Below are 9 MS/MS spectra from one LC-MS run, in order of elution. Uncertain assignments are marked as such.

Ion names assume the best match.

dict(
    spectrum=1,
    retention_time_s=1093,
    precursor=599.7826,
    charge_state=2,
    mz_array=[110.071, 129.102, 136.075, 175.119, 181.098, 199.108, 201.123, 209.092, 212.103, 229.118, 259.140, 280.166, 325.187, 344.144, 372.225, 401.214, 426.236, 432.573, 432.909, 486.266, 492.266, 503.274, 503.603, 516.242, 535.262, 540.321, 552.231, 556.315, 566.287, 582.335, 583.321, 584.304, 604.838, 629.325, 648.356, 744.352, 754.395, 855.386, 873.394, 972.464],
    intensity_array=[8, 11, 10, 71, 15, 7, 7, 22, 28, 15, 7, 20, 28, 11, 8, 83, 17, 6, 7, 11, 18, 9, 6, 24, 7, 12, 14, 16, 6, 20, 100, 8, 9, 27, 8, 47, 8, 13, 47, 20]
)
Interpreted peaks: y1 +R = 175.119; y3 +PE = 401.214; y4 +D = 516.242; y5 +L = 629.325; y6 +D = 744.352; y7 +E = 873.394; y8 +V = 972.464; y9^2 +P = 535.262; y7-H2O = 855.386; b2-H2O = 209.092; b5-H2O = 552.231; a2 = 199.108; int(VE-CO) = 201.123; int(VE) = 229.118; int(VED) = 344.144
Top candidate: EPVEDLDPER
Confidence in the match: confident
Order not shown by the fragments: P8-E9

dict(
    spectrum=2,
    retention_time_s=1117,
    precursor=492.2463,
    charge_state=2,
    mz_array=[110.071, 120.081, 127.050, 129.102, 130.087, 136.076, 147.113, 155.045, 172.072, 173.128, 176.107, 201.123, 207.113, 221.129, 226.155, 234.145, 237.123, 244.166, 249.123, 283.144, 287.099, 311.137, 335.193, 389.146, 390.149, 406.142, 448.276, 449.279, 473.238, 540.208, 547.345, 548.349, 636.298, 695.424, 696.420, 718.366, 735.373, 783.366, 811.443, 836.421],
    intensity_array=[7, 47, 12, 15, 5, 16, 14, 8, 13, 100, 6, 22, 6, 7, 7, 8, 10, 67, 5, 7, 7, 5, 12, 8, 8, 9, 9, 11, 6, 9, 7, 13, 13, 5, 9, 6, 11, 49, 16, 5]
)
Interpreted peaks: y1 +K = 147.113; y6 = 735.373; y7 +T = 836.421; b2 +FT = 249.123; y1-H2O = 129.102; y1-NH3 = 130.087; a2 = 221.129; imm(F) = 120.081
Top candidate: FTSLMQEK
Confidence in the match: possible
Likely also present: GNDFVITSK [z=2] - b2 = 172.072; y2 = 234.145; b3 = 287.099; y3 = 335.193; y4 = 448.276; y5 = 547.345

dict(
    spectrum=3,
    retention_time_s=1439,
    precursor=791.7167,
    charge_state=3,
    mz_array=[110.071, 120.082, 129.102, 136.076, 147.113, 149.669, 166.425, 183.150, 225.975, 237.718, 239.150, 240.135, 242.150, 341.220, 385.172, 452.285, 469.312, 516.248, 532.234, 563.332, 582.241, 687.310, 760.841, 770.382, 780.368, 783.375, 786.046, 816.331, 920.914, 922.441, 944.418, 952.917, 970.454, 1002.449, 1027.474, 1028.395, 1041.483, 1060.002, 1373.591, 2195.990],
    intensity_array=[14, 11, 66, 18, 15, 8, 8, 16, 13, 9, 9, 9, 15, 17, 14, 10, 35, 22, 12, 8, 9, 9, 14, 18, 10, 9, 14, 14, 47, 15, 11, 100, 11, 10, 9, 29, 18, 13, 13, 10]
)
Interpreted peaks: y1 +K = 147.113; y11 = 1373.591; y11^2 = 687.310; y12^2 +F = 760.841; y16^2 = 952.917; y17^2 +V = 1002.449; b4 = 469.312; y1-H2O = 129.102; y16-CH4SO^2 = 920.914; y17-CH4SO^2 = 970.454; b2-H2O = 239.150; b2-NH3 = 240.135; b4-NH3 = 452.285; p-CH4SO^3 = 770.382; p-NH3^3 = 786.046; int(QLV) = 341.220; int(PGTE) = 385.172; imm(H) = 110.071; imm(F) = 120.082
Top candidate: KQLVPGTEFPLHQENSNM(ox)C(cam)K
Confidence in the match: probable
Order not shown by the fragments: K1-L3, P5-E8, P10-C19

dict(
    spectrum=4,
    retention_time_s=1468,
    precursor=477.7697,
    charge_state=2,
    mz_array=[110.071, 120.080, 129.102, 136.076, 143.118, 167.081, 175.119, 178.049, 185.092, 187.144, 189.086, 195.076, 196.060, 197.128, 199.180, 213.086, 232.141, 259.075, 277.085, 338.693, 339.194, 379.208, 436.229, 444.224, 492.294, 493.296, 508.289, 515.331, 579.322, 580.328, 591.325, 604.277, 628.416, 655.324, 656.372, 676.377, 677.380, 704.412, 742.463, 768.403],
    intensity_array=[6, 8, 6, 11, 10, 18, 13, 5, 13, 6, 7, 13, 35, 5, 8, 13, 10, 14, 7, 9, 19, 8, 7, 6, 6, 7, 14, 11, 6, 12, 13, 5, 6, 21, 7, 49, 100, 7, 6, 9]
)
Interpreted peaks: y1 +R = 175.119; y2 +G = 232.141; y4 +PD = 444.224; y6 +VL = 656.372; a2 = 143.118
Top candidate: GIQVLPDGR
Confidence in the match: possible

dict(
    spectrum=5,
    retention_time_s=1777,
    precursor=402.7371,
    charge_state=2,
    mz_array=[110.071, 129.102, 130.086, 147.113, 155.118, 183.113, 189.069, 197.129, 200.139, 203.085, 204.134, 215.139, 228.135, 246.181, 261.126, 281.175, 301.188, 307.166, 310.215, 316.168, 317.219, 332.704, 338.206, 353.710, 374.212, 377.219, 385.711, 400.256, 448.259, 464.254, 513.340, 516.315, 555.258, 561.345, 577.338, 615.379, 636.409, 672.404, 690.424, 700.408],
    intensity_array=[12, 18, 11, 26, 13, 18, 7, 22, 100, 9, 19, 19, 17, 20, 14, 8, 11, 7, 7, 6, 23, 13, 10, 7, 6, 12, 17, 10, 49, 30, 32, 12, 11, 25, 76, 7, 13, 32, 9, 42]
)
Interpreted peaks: y1 +K = 147.113; y2 +G = 204.134; y3 +L = 317.219; y4 +M(ox) = 464.254; y5 +L = 577.338; y6 +L = 690.424; b2 +NL = 228.135; y1-H2O = 129.102; y1-NH3 = 130.086; y4-CH4SO = 400.256; y5-CH4SO = 513.340; a2 = 200.139; int(LLM(ox)) = 374.212
Top candidate: NLLM(ox)LGK
Confidence in the match: confident
Order not shown by the fragments: none

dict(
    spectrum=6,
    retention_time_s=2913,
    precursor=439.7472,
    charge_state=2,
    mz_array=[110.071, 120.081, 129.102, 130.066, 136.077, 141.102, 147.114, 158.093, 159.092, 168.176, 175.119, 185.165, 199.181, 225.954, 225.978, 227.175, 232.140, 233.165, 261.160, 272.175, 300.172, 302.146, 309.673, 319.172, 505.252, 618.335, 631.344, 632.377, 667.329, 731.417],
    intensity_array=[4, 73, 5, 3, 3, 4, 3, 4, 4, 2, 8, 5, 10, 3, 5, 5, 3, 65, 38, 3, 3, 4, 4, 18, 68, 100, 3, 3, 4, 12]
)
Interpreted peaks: y1 +R = 175.119; y2 +G = 232.140; y3 +S = 319.172; y4 +W = 505.252; y5 +I = 618.335; y5^2 = 309.673; y6 +L = 731.417; b2 +FL = 261.160; y1-NH3 = 158.093; y3-NH3 = 302.146; a2 = 233.165; int(LI-CO) = 199.181; int(LI) = 227.175; int(IW-CO) = 272.175; int(IW) = 300.172; imm(F) = 120.081; imm(W) = 159.092
Top candidate: FLIWSGR
Confidence in the match: confident
Order not shown by the fragments: none

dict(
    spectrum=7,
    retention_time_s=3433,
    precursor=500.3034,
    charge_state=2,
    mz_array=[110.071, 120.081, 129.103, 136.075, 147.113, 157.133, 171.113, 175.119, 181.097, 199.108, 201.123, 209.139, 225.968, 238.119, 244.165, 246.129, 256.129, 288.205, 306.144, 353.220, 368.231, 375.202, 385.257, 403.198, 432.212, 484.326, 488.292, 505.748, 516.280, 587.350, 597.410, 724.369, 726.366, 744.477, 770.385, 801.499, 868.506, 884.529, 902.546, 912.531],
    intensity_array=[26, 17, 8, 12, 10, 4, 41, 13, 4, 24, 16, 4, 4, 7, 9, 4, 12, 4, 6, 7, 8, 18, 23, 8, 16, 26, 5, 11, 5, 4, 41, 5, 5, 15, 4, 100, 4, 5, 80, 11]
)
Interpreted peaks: none
Top candidate: unknown

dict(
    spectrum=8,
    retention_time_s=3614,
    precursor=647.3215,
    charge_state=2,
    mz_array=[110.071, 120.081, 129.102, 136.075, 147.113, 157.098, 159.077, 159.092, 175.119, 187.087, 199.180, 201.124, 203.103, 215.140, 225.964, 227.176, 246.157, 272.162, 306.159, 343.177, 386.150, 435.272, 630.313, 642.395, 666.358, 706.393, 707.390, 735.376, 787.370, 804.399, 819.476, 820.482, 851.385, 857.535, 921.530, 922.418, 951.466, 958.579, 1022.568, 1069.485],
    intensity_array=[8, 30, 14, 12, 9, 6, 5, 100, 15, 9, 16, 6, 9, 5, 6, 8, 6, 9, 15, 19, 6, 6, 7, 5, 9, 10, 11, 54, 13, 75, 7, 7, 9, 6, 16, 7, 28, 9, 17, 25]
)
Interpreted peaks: none
Top candidate: no confident match

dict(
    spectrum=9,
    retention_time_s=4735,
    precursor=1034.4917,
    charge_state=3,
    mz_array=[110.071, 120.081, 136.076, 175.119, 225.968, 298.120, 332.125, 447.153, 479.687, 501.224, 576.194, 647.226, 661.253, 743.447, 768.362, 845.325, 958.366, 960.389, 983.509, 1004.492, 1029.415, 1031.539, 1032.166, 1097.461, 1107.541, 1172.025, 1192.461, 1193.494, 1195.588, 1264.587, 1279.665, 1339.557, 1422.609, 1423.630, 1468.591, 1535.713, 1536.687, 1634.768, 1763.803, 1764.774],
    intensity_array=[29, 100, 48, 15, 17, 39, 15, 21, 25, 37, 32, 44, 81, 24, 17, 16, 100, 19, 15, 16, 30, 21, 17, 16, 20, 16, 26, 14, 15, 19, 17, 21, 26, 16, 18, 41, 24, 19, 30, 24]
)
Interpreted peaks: none
Top candidate: none found

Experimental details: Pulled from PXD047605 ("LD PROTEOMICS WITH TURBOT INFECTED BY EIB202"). The sample was taken from Scophthalmus maximus. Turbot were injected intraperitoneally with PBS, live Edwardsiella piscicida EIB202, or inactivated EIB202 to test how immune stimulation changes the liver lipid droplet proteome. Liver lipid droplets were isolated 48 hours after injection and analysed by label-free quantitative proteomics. Experimental condition: material: liver lipid droplets; time: 48 hours post-injection; treatment: PBS injection (control). Digestion of the proteins employed trypsin. Instrument and fragmentation method: Q Exactive HF, HCD.